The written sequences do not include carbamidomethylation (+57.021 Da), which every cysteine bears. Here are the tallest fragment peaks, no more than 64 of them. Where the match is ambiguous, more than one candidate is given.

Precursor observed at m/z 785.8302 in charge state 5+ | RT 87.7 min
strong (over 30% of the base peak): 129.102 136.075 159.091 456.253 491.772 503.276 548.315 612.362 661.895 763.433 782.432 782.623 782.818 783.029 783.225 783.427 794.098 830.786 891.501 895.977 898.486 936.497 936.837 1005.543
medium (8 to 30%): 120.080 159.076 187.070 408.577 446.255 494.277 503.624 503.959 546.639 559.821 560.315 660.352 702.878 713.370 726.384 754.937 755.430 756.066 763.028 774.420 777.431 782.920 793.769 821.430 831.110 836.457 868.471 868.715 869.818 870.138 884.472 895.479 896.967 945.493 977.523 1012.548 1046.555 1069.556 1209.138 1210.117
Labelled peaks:
* 936.837 = y24+++ isotope
* 612.362 = y11++
* 491.772 = y9++
* 456.253 = b4
* 1005.543 = b9
* 936.497 = y24+++
* 159.091 = imm(W)
* 503.276 = b9++
* 661.895 = y12++
* 548.315 = y10++
* 782.432 = p-NH3^5
* 763.433 = b7
* 794.098 = y20+++ isotope
* 898.486 = y23+++
* 891.501 = b8
* 756.066 = y19+++
* 836.457 = y21+++
* 754.937 = y13++
* 868.471 = y8-NH3
* 1209.138 = b21++
* 503.959 = y13+++ isotope
* 559.821 = b10++
* 713.370 = y18+++
* 793.769 = y20+++
* 446.255 = b8++
* 1069.556 = y18++
* 546.639 = y14+++
* 159.076 = a2
* 503.624 = y13+++
* 494.277 = b9-H2O++
* 187.070 = b2
* 660.352 = b12++
* 408.577 = y11+++
Candidates, best first: {"DALRPPLQNINSVQLKELEEEWVKLPTSAPRPTR": "99%"}
Intensity explained: 57% | Bond coverage: 18 of 33 | Protein: Cytoskeleton-associated protein 5 (CKAP5, Q14008) | Location: 197-230

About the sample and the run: organism=Homo sapiens. Conditions of this sample: extract: whole proteome; method: triplex SILAC (light/medium/heavy), basic reversed-phase fractionation, Q Exactive; silac mix: light lenalidomide 1 uM, medium lenalidomide 10 uM, heavy DMSO; fraction: 21. Digestion protease: trypsin. The peptide ions were fragmented by HCD.